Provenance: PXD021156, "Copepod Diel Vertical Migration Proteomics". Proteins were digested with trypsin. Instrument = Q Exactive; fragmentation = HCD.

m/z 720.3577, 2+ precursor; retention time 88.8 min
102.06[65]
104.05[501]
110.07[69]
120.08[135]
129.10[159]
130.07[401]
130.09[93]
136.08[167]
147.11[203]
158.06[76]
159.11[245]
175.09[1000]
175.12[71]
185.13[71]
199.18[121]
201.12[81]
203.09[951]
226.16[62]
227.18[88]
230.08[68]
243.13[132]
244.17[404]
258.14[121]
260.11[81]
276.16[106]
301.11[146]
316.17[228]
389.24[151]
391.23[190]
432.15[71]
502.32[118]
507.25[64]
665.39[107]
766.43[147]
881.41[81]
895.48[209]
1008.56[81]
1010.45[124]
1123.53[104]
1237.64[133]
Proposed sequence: MAGGDIETYLLEK
Probability: 99%
Modified residues: none; Molecular formula: C63H102N14O22S; Calculated monoisotopic mass: 1438.7014 Da; Error: -0.4 ppm; Bond coverage: 10 of 12; Observed mass: 1438.701 Da; Order taken from the database: M1-A2, G4-D5
Peaks accounted for: [(175.09, "a2"), (203.09, "b2"), (104.05, "immonium M"), (895.48, "y7"), (147.11, "y1"), (136.08, "immonium Y"), (129.10, "y1-H2O"), (389.24, "y3"), (766.43, "y6"), (301.11, "internal-AGGD"), (1237.64, "y11"), (243.13, "internal-IE"), (199.18, "internal-LL-CO"), (258.14, "y2-H2O"), (502.32, "y4"), (665.39, "y5"), (276.16, "y2"), (130.09, "y1-NH3"), (227.18, "internal-LL"), (1008.56, "y8"), (260.11, "b3"), (432.15, "b5"), (230.08, "internal-GGD"), (102.06, "immonium E"), (507.25, "internal-IETY")]